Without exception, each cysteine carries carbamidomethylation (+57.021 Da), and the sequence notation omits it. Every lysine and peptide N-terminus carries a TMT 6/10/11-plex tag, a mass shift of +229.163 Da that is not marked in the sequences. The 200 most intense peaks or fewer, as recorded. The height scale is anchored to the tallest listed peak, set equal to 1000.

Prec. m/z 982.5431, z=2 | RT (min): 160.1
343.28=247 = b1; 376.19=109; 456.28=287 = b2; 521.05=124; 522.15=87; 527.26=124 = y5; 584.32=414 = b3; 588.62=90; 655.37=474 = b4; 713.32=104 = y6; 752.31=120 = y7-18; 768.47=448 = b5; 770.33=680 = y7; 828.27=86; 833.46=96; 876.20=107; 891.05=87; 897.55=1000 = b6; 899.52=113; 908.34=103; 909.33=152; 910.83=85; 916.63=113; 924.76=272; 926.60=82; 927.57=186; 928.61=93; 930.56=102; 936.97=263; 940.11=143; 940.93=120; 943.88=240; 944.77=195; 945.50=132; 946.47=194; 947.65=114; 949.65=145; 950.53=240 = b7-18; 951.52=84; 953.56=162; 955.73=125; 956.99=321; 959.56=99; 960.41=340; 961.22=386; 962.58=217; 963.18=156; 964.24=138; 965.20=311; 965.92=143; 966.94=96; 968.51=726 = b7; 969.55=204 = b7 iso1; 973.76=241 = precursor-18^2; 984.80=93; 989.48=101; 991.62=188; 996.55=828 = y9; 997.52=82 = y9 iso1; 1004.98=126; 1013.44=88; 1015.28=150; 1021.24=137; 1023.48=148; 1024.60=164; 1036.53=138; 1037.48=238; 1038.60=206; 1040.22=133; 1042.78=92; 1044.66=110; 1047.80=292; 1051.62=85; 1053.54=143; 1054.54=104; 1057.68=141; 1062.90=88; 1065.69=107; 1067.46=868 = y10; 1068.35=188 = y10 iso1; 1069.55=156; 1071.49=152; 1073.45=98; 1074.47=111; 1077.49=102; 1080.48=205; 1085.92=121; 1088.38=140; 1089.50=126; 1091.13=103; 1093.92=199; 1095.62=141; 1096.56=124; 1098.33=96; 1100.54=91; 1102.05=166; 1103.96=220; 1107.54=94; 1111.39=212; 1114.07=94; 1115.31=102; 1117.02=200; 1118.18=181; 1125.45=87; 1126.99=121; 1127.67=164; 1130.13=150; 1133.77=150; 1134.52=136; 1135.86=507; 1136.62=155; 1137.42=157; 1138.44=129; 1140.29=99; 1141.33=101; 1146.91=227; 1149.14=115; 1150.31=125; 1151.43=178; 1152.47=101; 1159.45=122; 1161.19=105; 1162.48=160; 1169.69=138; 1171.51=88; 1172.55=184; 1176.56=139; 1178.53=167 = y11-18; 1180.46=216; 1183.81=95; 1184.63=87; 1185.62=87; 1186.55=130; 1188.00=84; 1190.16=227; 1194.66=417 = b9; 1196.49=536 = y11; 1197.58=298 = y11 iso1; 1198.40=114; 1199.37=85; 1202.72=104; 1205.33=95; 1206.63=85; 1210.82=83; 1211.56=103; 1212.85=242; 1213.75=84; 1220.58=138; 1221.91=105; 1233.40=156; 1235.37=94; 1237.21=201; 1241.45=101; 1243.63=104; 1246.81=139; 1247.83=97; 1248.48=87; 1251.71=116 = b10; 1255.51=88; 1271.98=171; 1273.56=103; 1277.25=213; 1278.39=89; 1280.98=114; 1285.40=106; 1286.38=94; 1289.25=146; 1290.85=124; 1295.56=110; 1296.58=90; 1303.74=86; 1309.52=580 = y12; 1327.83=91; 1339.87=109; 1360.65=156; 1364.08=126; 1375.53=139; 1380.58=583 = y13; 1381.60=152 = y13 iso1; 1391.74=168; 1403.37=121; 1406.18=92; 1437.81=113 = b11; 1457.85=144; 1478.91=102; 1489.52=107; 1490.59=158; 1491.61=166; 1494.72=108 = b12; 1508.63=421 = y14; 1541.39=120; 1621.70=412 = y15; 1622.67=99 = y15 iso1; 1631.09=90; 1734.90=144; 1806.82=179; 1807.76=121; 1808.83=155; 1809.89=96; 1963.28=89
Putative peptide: LLQALEAPEGWGPTPR
Confidence: 99%
Formula: C87[13C]4H143N22[15N]O25 | Calculated monoisotopic mass: 1963.0730 Da | From protein: Tumor necrosis factor receptor superfamily member 6B (TNFRSF6B, O95407) | Taxon: Homo sapiens | Neutral mass: 1963.072 Da

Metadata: Organism of origin: Homo sapiens. Protein digestion was performed with trypsin. Run on Orbitrap Fusion, fragmented with CID. Fragment m/z values are accurate only to about 0.5.